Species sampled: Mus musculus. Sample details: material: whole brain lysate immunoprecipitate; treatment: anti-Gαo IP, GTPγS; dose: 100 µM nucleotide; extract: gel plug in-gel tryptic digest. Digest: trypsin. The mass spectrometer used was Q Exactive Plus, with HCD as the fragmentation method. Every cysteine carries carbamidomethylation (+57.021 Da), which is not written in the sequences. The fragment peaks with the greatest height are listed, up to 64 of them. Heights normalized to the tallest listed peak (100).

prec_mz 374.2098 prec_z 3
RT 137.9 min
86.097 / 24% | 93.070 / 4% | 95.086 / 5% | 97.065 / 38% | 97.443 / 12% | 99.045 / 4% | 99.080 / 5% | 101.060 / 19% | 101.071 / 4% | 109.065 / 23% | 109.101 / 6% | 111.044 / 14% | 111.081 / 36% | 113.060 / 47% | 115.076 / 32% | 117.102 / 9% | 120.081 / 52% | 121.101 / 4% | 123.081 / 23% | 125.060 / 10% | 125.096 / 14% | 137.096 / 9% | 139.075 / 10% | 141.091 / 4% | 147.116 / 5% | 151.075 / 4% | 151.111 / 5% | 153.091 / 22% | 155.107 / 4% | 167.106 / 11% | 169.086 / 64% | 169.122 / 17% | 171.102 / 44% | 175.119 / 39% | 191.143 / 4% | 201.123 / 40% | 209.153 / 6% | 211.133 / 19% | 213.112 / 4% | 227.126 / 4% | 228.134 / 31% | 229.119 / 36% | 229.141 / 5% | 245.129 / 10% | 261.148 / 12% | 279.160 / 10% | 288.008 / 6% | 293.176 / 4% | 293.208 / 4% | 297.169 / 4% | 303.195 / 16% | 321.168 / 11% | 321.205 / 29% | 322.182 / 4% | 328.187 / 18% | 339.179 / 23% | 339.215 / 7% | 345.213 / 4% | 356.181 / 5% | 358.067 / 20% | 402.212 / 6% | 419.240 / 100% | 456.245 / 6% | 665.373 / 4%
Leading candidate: DIVQFVPFR
Est. probability: 99%
Calculated monoisotopic mass: 1119.6077 Da
Mass error: -0.1 ppm
Explained intensity: 31%
Precursor neutral mass: 1119.608 Da
Peak annotations:
86.097 / 24% <imm(L/I)> | 93.070 / 4% <?> | 95.086 / 5% <?> | 97.065 / 38% <?> | 97.443 / 12% <?> | 99.045 / 4% <?> | 99.080 / 5% <?> | 101.060 / 19% <?> | 101.071 / 4% <imm(Q)> | 109.065 / 23% <?> | 109.101 / 6% <?> | 111.044 / 14% <?> | 111.081 / 36% <?> | 113.060 / 47% <?> | 115.076 / 32% <?> | 117.102 / 9% <?> | 120.081 / 52% <imm(F)> | 121.101 / 4% <?> | 123.081 / 23% <?> | 125.060 / 10% <?> | 125.096 / 14% <?> | 137.096 / 9% <?> | 139.075 / 10% <?> | 141.091 / 4% <?> | 147.116 / 5% <?> | 151.075 / 4% <?> | 151.111 / 5% <?> | 153.091 / 22% <?> | 155.107 / 4% <?> | 167.106 / 11% <?> | 169.086 / 64% <?> | 169.122 / 17% <?> | 171.102 / 44% <?> | 175.119 / 39% <y1> | 191.143 / 4% <?> | 201.123 / 40% <a2> | 209.153 / 6% <?> | 211.133 / 19% <?> | 213.112 / 4% <?> | 227.126 / 4% <?> | 228.134 / 31% <?> | 229.119 / 36% <b2> | 229.141 / 5% <?> | 245.129 / 10% <?> | 261.148 / 12% <?> | 279.160 / 10% <?> | 288.008 / 6% <?> | 293.176 / 4% <?> | 293.208 / 4% <?> | 297.169 / 4% <?> | 303.195 / 16% <?> | 321.168 / 11% <?> | 321.205 / 29% <?> | 322.182 / 4% <y2> | 328.187 / 18% <b3> | 339.179 / 23% <?> | 339.215 / 7% <?> | 345.213 / 4% <?> | 356.181 / 5% <?> | 358.067 / 20% <?> | 402.212 / 6% <y3-NH3> | 419.240 / 100% <y3> | 456.245 / 6% <b4> | 665.373 / 4% <y5>